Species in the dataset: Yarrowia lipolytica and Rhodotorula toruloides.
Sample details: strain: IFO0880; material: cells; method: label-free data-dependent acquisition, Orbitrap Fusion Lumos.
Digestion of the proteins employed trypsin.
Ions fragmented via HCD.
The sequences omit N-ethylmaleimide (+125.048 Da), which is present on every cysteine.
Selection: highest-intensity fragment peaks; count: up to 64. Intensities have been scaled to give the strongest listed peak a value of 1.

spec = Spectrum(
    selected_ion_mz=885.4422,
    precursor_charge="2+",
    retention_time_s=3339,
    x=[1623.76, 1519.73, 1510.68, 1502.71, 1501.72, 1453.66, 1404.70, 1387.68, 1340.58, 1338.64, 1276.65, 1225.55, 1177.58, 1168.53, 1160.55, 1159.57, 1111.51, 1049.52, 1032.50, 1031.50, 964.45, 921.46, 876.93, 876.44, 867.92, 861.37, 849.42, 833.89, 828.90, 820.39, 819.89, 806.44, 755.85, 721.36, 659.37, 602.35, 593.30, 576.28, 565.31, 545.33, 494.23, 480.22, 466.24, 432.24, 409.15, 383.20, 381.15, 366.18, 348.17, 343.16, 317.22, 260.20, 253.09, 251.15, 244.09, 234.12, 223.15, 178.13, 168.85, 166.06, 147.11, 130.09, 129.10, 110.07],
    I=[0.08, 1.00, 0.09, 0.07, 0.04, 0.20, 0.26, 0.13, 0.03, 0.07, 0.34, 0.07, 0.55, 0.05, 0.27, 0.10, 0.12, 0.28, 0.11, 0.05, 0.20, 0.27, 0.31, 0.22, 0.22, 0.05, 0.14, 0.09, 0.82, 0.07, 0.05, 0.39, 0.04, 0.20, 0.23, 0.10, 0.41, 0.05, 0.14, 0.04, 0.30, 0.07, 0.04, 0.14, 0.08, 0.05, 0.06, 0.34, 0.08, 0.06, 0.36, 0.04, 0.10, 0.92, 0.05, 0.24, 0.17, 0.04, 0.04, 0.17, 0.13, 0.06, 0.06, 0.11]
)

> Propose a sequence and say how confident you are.
- LHDQVQQDFGGLDGLK [99%]

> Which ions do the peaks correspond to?
mz,ion
1519.73,y14
251.15,b2
828.90,y15^2+
1177.58,y11
593.30,b5
806.44,y8
317.22,y3
1276.65,y12
366.18,b3
876.93,precursor-NH3^2+
494.23,b4
1049.52,y10
921.46,y9
1160.55,y11-NH3
1404.70,y13
659.37,y7
876.44,precursor-H2O^2+
964.45,b8
721.36,b6
1453.66,b13
223.15,a2
432.24,y4
849.42,b7
565.31,a5
147.11,y1
1387.68,y13-NH3
1111.51,b9
110.07,Imm-H
1032.50,y10-NH3
1159.57,y11-H2O
253.09,int(HD)
602.35,y6
1510.68,b14
1623.76,b15
348.17,b3-H2O
1338.64,b12
480.22,int(HDQV)
1502.71,y14-NH3
820.39,y15-NH3^2+
1225.55,b11
129.10,y1-H2O
381.15,int(HDQ)
130.09,y1-NH3
343.16,int(DQV)
1168.53,b10
819.89,y15-H2O^2+
244.09,int(DQ)
576.28,b5-NH3
545.33,y5
1501.72,y14-H2O
466.24,a4
260.20,y2
755.85,b14^2+

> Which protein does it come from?
Superoxide dismutase (FGENESH: predicted gene_8.193, A0A0K3CIK6, Rhodotorula toruloides), residues 125 to 140; it is shared, with other genes numbering 3.

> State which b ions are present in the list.
b2, b3, b4, b5, b6, b7, b8, b9, b10, b11, b12, b13, b14 and b15.

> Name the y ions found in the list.
y1, y2, y3, y4, y5, y6, y7, y8, y9, y10, y11, y12, y13, y14 and y15.